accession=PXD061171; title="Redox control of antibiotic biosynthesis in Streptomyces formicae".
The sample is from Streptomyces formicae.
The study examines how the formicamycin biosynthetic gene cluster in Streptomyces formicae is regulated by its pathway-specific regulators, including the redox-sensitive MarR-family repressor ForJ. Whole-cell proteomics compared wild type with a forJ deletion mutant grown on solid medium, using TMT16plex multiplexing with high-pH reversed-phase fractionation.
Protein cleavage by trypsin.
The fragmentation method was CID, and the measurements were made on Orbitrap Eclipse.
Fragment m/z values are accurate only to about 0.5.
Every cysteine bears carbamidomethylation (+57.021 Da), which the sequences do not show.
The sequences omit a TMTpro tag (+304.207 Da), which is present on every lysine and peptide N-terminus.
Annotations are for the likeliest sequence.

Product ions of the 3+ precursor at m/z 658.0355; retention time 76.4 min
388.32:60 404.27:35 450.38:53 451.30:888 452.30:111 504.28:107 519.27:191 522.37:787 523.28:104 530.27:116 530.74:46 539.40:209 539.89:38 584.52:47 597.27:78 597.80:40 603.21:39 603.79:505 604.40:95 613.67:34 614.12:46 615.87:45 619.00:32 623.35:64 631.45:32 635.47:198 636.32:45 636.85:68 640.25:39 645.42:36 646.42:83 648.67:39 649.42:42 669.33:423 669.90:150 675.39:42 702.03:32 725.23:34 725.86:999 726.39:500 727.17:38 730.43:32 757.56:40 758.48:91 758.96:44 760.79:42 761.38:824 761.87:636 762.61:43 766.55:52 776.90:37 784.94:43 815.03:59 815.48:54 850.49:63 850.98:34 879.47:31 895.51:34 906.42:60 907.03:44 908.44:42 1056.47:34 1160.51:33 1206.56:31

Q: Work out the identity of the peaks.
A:
451.30,y(1)
522.37,y(2)
635.47,y(3)
766.55,y(4)
895.51,y(5)
649.42,y(9)++
784.94,y(12)++
404.27,b(1)
675.39,b(4)
539.40,b(8)++
1206.56,b(9)
603.79,b(9)++
669.33,b(10)++
725.86,b(11)++
761.38,b(12)++
530.27,b(8)-H2O++
452.30,y(1) M+1
523.28,y(2) M+1
636.32,y(3) M+1

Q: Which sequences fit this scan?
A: VTAVDESAEMLAK (0.99)